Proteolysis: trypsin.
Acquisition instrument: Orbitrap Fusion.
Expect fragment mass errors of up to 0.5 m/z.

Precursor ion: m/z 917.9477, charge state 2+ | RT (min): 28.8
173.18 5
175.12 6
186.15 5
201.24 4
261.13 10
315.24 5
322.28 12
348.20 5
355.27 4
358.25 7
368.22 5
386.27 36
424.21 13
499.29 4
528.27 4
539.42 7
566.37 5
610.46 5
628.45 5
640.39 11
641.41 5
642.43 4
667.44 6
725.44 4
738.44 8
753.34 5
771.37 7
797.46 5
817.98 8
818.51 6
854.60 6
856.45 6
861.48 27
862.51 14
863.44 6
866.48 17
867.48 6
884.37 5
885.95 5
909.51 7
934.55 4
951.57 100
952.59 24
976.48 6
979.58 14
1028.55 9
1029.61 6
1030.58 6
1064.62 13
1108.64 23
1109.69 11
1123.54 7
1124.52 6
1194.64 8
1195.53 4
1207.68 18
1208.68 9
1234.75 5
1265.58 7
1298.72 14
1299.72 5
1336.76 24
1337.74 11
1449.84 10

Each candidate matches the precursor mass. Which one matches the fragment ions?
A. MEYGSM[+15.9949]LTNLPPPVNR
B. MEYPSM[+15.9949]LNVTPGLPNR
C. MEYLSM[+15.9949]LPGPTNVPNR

Choice C, MEYLSM[+15.9949]LPGPTNVPNR.

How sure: almost certain
Fragment matches:
m/z 175.12: y1+
m/z 386.27: y3+
m/z 797.46: y7+
m/z 854.60: y8+
m/z 951.57: y9+
m/z 1064.62: y10+
m/z 1298.72: y12+
m/z 261.13: b2+
m/z 424.21: b3+
m/z 771.37: b6+
m/z 884.37: b7+
m/z 1449.84: b13+
m/z 368.22: y3-H2O+
m/z 934.55: y9-NH3+
m/z 1194.64: y11-NH3+
m/z 753.34: b6-H2O+
m/z 866.48: b7-H2O+
m/z 856.45: a7+
m/z 867.48: b7-H2O+ iso1
m/z 952.59: y9+ iso1
m/z 1195.53: y11-NH3+ iso1
m/z 1299.72: y12+ iso1